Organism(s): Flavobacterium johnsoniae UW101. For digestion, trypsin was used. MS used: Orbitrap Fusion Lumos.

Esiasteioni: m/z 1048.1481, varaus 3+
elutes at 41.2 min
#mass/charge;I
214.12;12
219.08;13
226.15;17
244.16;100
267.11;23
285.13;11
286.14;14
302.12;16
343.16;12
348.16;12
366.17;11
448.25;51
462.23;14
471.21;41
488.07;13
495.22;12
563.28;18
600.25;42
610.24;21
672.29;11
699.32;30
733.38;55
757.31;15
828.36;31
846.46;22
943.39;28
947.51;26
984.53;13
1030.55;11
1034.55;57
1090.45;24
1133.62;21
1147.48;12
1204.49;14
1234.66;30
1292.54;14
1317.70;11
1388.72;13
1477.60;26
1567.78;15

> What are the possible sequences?
WFHEVEDFGGSGEVNAM(+15.99)TVSTIGLDGFPK - 99%

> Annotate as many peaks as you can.
214.12 is internal-VN | 219.08 is internal-AM(+15.99) | 226.15 is y2-H2O | 244.16 is y2 | 267.11 is internal-HE | 285.13 is internal-FH | 286.14 is internal-GEV | 343.16 is internal-EVN | 366.17 is internal-HEV | 448.25 is y4 | 471.21 is b3 | 495.22 is internal-HEVE | 563.28 is y5 | 600.25 is b4 | 699.32 is b5 | 733.38 is y7 | 828.36 is b6 | 846.46 is y8 | 943.39 is b7 | 947.51 is y9 | 1034.55 is y10 | 1090.45 is b8 | 1133.62 is y11 | 1147.48 is b9 | 1204.49 is b10 | 1234.66 is y12 | 1317.70 is y13-CH4SO | 1477.60 is b13

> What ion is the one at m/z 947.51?
m/z 947.51 represents y9, namely the last 9 residues (TIGLDGFPK), charge 1+.